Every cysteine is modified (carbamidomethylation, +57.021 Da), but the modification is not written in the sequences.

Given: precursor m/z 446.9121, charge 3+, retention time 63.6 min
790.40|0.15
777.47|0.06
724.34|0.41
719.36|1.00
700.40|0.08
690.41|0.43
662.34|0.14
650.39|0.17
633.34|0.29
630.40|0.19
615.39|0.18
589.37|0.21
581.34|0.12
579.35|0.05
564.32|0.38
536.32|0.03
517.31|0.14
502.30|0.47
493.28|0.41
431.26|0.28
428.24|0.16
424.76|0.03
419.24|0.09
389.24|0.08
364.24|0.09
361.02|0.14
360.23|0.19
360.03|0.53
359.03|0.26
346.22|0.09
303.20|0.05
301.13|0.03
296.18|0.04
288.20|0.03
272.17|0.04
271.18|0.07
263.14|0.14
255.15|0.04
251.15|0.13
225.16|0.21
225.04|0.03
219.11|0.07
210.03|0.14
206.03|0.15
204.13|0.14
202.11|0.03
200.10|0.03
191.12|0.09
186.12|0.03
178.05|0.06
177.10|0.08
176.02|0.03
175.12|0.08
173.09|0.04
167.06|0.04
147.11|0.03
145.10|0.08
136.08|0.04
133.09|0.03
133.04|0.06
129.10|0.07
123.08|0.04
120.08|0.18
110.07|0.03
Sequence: HLLEACLAAGVGK
Confidence: secure
Modifications: only the fixed ones
Elemental formula: C58H99N17O17S
Bond coverage: 11 of 12
Protein's organism: Chlamydomonas reinhardtii
Observed mass: 1337.714 Da
Stretches of unproven order: H1-L2
Peak annotations: 147.11 [y1 +K], 204.13 [y2 +G], 303.20 [y3 +V], 360.23 [y4 +G], 431.26 [y5 +A], 502.30 [y6 +A], 615.39 [y7 +L], 251.15 [b2 +HL], 364.24 [b3 +L], 493.28 [b4 +E], 564.32 [b5 +A], 724.34 [b6 +C], 129.10 [y1-H2O], 186.12 [y2-H2O], 346.22 [b3-H2O], 536.32 [a5], 200.10 [int. AAG], 110.07 [imm. H], 133.04 [imm. C(cam)]
Looks chimeric with: TAGGWFPR (2+), giving 173.09 [b2], 175.12 [y1], 272.17 [y2], 419.24 [y3], 662.34 [y5], 719.36 [y6], 790.40 [y7]

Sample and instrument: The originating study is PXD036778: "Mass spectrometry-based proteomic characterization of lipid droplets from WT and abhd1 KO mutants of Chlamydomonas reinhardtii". The origin of the sample is Chlamydomonas reinhardtii. The digest was prepared with trypsin. Which instrument? Q Exactive HF.